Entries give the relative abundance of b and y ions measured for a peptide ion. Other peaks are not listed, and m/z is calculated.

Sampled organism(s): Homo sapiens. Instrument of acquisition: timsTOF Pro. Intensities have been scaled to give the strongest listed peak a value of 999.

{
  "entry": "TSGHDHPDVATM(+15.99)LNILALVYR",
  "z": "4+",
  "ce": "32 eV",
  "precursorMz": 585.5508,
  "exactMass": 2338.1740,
  "mass": [424.170, 473.704, 498.194, 509.223, 550.335, 559.747, 621.372, 633.264, 635.253, 689.806, 732.306, 734.456, 746.828, 803.370, 847.333, 847.540, 946.401, 961.583, 1017.438],
  "ab": [557, 448, 333, 864, 519, 563, 519, 999, 557, 429, 135, 941, 307, 269, 416, 461, 500, 141, 538],
  "label": ["b8^2", "b9^2", "b5", "b10^2", "y4", "b11^2", "y5", "b12^2", "b6", "b13^2", "b7", "y6", "b14^2", "b15^2", "b8", "y7", "b9", "y8", "b10"]
}

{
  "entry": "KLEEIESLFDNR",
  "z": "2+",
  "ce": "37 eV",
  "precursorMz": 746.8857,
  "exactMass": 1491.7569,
  "mass": [289.162, 371.229, 500.271, 551.257, 613.356, 664.341, 742.398, 751.373, 829.430, 880.416, 942.514, 993.500, 1089.583, 1122.543, 1251.585, 1318.652, 1364.669],
  "ab": [999, 606, 540, 606, 688, 720, 573, 622, 720, 377, 360, 164, 344, 917, 688, 426, 573],
  "label": ["y2", "b3", "b4", "y4", "b5", "y5", "b6", "y6", "b7", "y7", "b8", "y8", "b9", "y9", "y10", "b11", "y11"]
}

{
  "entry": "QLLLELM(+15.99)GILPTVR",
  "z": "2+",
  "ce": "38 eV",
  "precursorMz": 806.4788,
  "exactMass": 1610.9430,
  "mass": [242.150, 355.234, 375.235, 468.318, 472.288, 585.372, 597.361, 698.456, 710.445, 755.477, 857.480, 902.513, 914.502, 1015.597, 1027.586, 1140.670, 1144.639, 1257.724, 1370.808],
  "ab": [113, 342, 199, 418, 999, 319, 700, 239, 110, 651, 186, 295, 153, 322, 199, 33, 292, 156, 90],
  "label": ["b2", "b3", "y3", "b4", "y4", "y5", "b5", "y6", "b6", "y7", "b7", "y8", "b8", "y9", "b9", "b10", "y10", "y11", "y12"]
}

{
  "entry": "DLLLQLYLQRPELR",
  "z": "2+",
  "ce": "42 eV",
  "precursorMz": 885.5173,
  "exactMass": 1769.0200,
  "mass": [288.203, 342.202, 455.286, 514.298, 583.345, 670.399, 696.429, 859.492, 911.542, 972.576, 1256.736],
  "ab": [984, 954, 716, 581, 418, 581, 835, 731, 313, 164, 999],
  "label": ["y2", "b3", "b4", "y4", "b5", "y5", "b6", "b7", "y7", "b8", "b10"]
}

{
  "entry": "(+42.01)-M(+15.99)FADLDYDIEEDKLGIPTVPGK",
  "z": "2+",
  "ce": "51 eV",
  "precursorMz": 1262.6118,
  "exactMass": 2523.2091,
  "mass": [301.187, 337.122, 408.159, 501.303, 523.186, 598.356, 636.270, 751.297, 768.461, 881.545, 914.360, 1029.387, 1124.667, 1142.471],
  "ab": [999, 779, 707, 621, 171, 621, 280, 146, 877, 609, 146, 378, 536, 634],
  "label": ["y3", "b2", "b3", "y5", "b4", "y6", "b5", "b6", "y8", "y9", "b7", "b8", "y11", "b9"]
}

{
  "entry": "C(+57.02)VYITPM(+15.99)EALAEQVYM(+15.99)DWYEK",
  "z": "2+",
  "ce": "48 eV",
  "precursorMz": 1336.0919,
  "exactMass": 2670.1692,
  "mass": [423.170, 439.219, 536.254, 625.298, 637.301, 734.354, 740.325, 881.390, 887.360, 1050.424, 1081.469, 1149.492, 1194.553, 1265.590, 1277.551, 1477.630, 1590.714, 1621.760],
  "ab": [749, 579, 719, 619, 999, 290, 440, 260, 460, 380, 539, 410, 460, 390, 250, 250, 739, 270],
  "label": ["b3", "y3", "b4", "y4", "b5", "b6", "y5", "b7", "y6", "y7", "b9", "y8", "b10", "b11", "y9", "y11", "y12", "b14"]
}

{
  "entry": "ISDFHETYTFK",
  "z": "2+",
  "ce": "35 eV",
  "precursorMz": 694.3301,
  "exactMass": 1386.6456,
  "mass": [294.181, 316.150, 395.229, 463.219, 558.292, 600.278, 659.340, 729.320, 788.383, 830.368, 925.441, 993.431, 1072.510, 1094.479, 1187.537, 1241.547, 1274.569],
  "ab": [365, 672, 538, 256, 500, 435, 70, 999, 314, 263, 371, 250, 628, 256, 288, 166, 128],
  "label": ["y2", "b3", "y3", "b4", "y4", "b5", "y5", "b6", "y6", "b7", "y7", "b8", "y8", "b9", "y9", "b10", "y10"]
}

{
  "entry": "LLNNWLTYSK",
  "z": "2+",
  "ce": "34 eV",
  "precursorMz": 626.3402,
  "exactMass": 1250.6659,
  "mass": [227.175, 234.145, 341.218, 397.208, 455.261, 498.256, 611.340, 641.341, 797.419, 855.472, 911.462, 1025.505, 1138.589],
  "ab": [194, 219, 288, 919, 125, 753, 999, 163, 371, 30, 277, 714, 185],
  "label": ["b2", "y2", "b3", "y3", "b4", "y4", "y5", "b5", "y6", "b7", "y7", "y8", "y9"]
}

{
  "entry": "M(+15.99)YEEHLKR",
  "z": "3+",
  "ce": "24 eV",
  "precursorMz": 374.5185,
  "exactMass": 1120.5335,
  "mass": [277.182, 303.214, 406.225, 416.298, 440.149, 553.357, 569.191, 682.399, 811.442],
  "ab": [999, 304, 502, 701, 254, 618, 55, 281, 260],
  "label": ["y4^2", "y2", "y6^2", "y3", "b3", "y4", "b4", "y5", "y6"]
}

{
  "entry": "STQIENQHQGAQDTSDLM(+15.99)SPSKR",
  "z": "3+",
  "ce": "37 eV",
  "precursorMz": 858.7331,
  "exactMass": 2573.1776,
  "mass": [317.146, 417.729, 430.230, 475.242, 487.299, 518.758, 559.272, 569.282, 574.331, 626.796, 661.808, 673.315, 690.825, 719.321, 721.366, 726.343, 754.854, 769.845, 801.374, 818.883, 834.450, 870.875, 887.413, 938.433, 949.477, 951.442, 1008.464, 1036.509, 1066.491, 1072.985, 1123.513, 1129.527, 1193.556, 1194.550, 1200.540, 1322.608, 1437.635, 1508.701, 1636.760],
  "ab": [383, 451, 443, 563, 203, 579, 255, 593, 766, 406, 323, 473, 421, 360, 586, 999, 533, 548, 406, 466, 541, 579, 173, 210, 376, 699, 481, 368, 390, 353, 571, 225, 330, 218, 428, 158, 353, 406, 158],
  "label": ["b3", "y7^2", "b4", "y8^2", "y4", "y9^2", "b5", "y10^2", "y5", "y11^2", "b12^2", "b6", "y12^2", "b13^2", "y6", "y13^2", "y14^2", "b14^2", "b7", "y15^2", "y7", "b16^2", "y16^2", "b8", "y8", "y17^2", "y18^2", "y9", "b9", "y19^2", "b10", "y20^2", "y21^2", "b11", "b22^2", "b12", "b13", "y14", "y15"]
}

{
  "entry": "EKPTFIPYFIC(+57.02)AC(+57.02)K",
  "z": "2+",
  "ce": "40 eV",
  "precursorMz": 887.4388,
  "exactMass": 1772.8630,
  "mass": [307.143, 355.198, 378.181, 456.245, 538.211, 603.314, 716.398, 961.427, 1058.480, 1123.582, 1171.564, 1516.733],
  "ab": [601, 999, 624, 465, 670, 534, 624, 272, 545, 454, 307, 125],
  "label": ["y2", "b3", "y3", "b4", "y4", "b5", "b6", "y7", "y8", "b9", "y9", "y12"]
}

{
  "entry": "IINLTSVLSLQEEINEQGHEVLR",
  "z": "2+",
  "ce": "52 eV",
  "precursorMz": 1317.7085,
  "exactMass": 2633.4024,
  "mass": [555.350, 642.382, 653.373, 710.394, 854.535, 941.567, 1081.538, 1452.708],
  "ab": [490, 725, 842, 999, 411, 255, 450, 666],
  "label": ["b5", "b6", "y5", "y6", "b8", "b9", "y9", "y12"]
}

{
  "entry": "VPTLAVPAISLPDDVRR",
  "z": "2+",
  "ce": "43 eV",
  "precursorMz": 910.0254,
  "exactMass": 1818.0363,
  "mass": [298.176, 411.260, 430.288, 482.297, 545.315, 581.366, 678.419, 749.456, 757.395, 862.540, 870.479, 949.572, 957.511, 1062.656, 1238.685, 1274.735, 1337.754, 1389.762],
  "ab": [681, 527, 674, 999, 736, 899, 163, 325, 472, 410, 240, 194, 217, 170, 503, 256, 310, 441],
  "label": ["b3", "b4", "y3", "b5", "y4", "b6", "b7", "b8", "y6", "b9", "y7", "b10", "y8", "b11", "y11", "b13", "y12", "b14"]
}